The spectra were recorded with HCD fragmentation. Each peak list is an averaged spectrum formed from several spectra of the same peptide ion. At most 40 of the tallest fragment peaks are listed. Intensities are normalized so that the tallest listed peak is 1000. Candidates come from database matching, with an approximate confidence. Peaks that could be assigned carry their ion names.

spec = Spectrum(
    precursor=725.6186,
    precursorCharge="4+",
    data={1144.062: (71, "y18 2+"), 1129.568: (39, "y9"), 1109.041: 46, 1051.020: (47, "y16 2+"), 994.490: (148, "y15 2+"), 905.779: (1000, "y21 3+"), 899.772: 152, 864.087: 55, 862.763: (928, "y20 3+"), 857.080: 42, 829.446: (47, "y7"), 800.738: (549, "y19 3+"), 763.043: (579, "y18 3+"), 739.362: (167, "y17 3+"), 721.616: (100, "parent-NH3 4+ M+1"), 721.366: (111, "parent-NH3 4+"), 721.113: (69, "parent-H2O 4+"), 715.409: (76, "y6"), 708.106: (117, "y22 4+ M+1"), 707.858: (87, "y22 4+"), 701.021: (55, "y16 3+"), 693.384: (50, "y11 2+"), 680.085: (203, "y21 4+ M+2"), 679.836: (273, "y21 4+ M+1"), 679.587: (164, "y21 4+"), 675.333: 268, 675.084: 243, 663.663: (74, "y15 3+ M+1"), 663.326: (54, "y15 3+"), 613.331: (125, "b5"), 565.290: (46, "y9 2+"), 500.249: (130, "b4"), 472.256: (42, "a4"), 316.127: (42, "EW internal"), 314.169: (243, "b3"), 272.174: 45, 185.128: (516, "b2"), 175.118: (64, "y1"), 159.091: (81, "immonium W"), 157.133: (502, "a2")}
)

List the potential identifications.
ALEWLADIWWDDKKHYNPSLKDR, probability 0.99